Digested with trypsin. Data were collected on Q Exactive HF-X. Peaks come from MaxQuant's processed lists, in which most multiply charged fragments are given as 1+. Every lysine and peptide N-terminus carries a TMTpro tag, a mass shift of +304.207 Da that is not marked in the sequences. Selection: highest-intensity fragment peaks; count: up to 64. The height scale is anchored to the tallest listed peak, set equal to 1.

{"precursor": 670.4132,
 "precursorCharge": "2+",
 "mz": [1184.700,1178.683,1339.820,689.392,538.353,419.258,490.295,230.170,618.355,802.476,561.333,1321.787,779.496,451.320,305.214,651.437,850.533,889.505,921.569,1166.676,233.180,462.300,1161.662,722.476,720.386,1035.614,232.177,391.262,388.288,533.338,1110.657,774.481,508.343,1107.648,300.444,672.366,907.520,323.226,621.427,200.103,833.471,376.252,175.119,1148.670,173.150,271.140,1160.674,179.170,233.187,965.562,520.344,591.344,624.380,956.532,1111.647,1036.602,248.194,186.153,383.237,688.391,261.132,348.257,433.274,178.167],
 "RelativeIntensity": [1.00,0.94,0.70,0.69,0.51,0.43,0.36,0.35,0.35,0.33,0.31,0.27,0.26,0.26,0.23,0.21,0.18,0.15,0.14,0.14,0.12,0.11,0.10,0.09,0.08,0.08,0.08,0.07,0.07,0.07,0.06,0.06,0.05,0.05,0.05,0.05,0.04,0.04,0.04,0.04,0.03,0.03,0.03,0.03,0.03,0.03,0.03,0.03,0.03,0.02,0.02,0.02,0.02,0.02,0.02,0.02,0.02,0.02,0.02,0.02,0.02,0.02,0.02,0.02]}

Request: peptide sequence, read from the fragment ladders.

The neutral mass of the precursor (m/z 670.4132, 2+) is 1338.812 Da.

Start at 19.018 (water plus a proton) and follow the y series from the C-terminus:
y1 451.320: +432.302 = K(+304.21)
y2 538.353: +87.033 = S
y3 651.437: +113.084 = L/I
y4 722.476: +71.039 = A
y5 779.496: +57.020 = G
y6 850.533: +71.037 = A
y7 921.569: +71.036 = A
Going from the last y ion to the whole peptide (MH+): 418.25 = N with the terminal +304.21

b-ion series, N-terminus onward, starting at 1.007 (a proton):
b1 419.258: +418.251 = N with the terminal +304.21
b2 490.295: +71.037 = A
b3 561.333: +71.038 = A
b4 618.355: +57.022 = G
b5 689.392: +71.037 = A
b6 802.476: +113.084 = L/I
b7 889.505: +87.029 = S
Last b -> MH+ - H2O (whole peptide): 432.30 = K(+304.21)

The peptide assignment is NAAGAISK, for which the calculated mass is 1338.812 Da. Note that the steps do not separate L from I.

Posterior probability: 99%
Assignments:
m/z 1339.820: precursor
m/z 689.392: b5
m/z 538.353: y2
m/z 419.258: b1
m/z 490.295: b2
m/z 618.355: b4
m/z 802.476: b6
m/z 561.333: b3
m/z 779.496: y5
m/z 451.320: y1
m/z 305.214: intact tag
m/z 651.437: y3
m/z 850.533: y6
m/z 889.505: b7
m/z 921.569: y7
m/z 462.300: a2
m/z 722.476: y4
m/z 391.262: a1
m/z 533.338: a3
m/z 774.481: a6
m/z 672.366: b5-NH3
m/z 200.103: int(AAG)
m/z 271.140: int(AAGA)
m/z 520.344: y2-H2O